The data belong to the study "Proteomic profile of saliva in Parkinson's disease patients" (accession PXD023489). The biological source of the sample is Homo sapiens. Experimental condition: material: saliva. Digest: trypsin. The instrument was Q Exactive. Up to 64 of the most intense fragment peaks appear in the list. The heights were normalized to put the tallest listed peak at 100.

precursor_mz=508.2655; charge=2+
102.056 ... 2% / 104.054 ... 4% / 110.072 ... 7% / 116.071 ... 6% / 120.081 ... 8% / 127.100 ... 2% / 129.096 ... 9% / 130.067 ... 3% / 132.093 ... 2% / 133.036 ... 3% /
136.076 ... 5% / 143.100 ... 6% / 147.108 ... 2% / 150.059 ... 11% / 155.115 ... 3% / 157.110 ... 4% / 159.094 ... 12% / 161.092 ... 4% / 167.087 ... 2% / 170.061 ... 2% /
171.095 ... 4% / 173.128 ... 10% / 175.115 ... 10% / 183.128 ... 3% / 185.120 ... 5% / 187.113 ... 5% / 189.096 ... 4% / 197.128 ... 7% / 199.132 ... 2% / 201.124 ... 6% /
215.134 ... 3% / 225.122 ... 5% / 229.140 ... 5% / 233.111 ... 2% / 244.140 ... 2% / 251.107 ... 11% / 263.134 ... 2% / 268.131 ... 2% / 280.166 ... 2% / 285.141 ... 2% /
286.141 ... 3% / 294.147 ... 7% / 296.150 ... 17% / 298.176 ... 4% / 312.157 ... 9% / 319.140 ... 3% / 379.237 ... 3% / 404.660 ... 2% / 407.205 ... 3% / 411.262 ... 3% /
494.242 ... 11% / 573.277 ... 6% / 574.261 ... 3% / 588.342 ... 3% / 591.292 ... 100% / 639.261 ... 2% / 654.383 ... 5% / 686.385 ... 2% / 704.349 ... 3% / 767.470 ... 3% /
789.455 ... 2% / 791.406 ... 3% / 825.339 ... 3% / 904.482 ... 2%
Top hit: TTMIAHISAA (25%) or other (75%)
Fragment ions: {"imm(H)": 110.072, "y2": 161.092, "imm(M)": 104.054}